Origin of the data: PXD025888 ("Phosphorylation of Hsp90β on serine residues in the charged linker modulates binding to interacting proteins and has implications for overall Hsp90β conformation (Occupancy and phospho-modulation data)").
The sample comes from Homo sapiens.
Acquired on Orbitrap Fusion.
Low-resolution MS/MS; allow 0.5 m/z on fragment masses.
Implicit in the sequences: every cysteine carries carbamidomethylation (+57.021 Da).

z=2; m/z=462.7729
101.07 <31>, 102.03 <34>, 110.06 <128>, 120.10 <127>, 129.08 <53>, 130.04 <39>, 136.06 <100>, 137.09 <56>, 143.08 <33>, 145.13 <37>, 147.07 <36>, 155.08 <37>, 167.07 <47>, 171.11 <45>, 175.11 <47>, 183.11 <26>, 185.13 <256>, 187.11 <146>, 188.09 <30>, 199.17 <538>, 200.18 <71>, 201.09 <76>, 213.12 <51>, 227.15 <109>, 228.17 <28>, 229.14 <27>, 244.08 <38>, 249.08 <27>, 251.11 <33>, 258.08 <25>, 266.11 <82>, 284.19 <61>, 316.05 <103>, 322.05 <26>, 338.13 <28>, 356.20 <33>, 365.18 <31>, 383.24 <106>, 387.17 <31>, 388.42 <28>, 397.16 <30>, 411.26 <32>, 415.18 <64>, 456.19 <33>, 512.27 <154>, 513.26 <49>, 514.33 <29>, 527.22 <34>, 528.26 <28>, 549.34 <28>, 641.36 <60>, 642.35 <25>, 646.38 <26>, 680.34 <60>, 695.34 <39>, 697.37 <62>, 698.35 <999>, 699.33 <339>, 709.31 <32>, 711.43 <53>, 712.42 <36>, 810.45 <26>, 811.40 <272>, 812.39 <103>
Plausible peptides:
  LLGEEVVR(+10.01) - confident
Elemental formula: C34[13C]6H71N7[15N]4O13
Theoretical neutral mass: 923.5316 Da
Explained intensity: 57%
Protein: Telomere length regulation protein TEL2 homolog (TELO2, Q9Y4R8)
Protein's organism: Homo sapiens
Observed mass: 923.531 Da
Residues the ladder does not order: G3-E4
Assigned peaks: 698.35: y6+, 199.17: a2+, 699.33: y6+ M+1, 811.40: y7+, 185.13: y1+, 512.27: y4+, 227.15: b2+, 383.24: y3+, 812.39: y7+ M+1, 266.11: b3-H2O+ or y2-H2O+, 680.34: y6-H2O+, 513.26: y4+ M+1, 167.07: y1-H2O+